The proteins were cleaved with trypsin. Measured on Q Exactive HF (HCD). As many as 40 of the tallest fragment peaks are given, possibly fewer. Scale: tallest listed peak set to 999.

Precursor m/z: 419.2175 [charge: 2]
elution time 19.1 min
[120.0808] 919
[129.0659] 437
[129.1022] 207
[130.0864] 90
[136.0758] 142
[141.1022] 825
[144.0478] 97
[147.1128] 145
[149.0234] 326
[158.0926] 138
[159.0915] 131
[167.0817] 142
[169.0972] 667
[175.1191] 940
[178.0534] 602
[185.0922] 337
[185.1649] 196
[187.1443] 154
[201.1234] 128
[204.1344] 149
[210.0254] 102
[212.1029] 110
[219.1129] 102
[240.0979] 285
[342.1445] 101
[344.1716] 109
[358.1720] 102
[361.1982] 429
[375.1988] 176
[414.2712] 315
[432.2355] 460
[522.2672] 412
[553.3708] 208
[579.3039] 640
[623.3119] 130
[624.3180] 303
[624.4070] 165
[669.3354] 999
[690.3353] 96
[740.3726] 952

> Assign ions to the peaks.
175.12,y(1) +R
375.20,y(3) +AE
522.27,y(4) +F
669.34,y(5) +F
740.37,y(6) +A
169.10,b(2) +PA
158.09,y(1)-NH3
358.17,y(3)-NH3
141.10,a(2)
219.11,internal-AF
120.08,imm. F

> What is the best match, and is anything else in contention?
PAFFAER
Certainty: confident
Alternative assignments: none found

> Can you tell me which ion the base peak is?
At m/z 669.3354: y(5), corresponding to the last 5 residues (FFAER), charge 1+.

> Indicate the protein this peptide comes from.
Annexin A11 (ANXA11, P50995), residues 433 to 439 (shared; other genes: 1).

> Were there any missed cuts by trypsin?
No, none.